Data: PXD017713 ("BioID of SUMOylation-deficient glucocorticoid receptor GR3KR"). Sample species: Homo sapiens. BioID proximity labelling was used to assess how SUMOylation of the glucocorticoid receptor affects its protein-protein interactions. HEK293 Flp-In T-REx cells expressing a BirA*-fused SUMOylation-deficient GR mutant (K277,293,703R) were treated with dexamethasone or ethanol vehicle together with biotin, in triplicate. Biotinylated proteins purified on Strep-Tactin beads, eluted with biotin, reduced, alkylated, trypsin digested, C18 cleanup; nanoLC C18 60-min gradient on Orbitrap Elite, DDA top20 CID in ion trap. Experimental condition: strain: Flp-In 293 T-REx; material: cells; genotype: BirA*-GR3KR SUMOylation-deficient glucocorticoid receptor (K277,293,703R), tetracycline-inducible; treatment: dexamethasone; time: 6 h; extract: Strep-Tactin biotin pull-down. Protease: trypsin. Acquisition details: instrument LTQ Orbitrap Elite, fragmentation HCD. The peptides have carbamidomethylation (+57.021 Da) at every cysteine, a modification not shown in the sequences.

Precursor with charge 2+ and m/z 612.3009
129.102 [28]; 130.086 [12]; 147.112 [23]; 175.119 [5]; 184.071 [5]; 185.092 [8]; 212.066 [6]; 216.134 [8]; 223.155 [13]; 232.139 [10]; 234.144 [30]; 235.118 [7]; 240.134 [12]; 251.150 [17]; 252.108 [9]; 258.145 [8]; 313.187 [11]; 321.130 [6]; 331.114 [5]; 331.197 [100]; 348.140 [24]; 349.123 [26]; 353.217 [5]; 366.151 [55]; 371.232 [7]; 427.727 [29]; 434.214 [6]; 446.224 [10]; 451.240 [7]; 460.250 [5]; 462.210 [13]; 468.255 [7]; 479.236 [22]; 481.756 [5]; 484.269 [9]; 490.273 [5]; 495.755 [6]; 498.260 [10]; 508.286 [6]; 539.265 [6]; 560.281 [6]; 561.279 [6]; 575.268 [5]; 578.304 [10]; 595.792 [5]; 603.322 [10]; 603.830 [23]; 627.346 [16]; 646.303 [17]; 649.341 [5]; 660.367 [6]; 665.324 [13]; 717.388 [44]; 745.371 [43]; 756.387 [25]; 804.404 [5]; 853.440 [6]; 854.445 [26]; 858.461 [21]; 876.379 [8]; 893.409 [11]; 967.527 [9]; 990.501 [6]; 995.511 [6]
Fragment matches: {"y1-H2O": 129.102, "y1-NH3": 130.086, "y1": 147.112, "int. PS": 185.092, "b2-NH3": 212.066, "y2-H2O": 216.134, "int. HI-CO": 223.155, "y2": 234.144, "int. HI": 251.150, "int. NH": 252.108, "y3-H2O": 313.187, "y3": 331.197, "b3-H2O": 348.140, "b3-NH3": 349.123, "b3": 366.151, "y4": 446.224, "a4": 451.240, "b4-NH3": 462.210, "b4": 479.236, "y9 2+": 498.260, "b5-NH3": 561.279, "y5": 575.268, "b5": 578.304, "y6": 646.303, "b6": 649.341, "y7": 745.371, "y8": 858.461, "b8-NH3": 876.379, "b8": 893.409, "y9": 995.511}
Leading candidate: NNHIVAEDPSK
Match confidence: 0.99
Alternative assignments: none found
Mods: none
Elemental formula: C51H82N16O19
Precursor error: -5.7 ppm
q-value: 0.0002
Neutral mass: 1222.587 Da
Order not fixed by the main ion series: none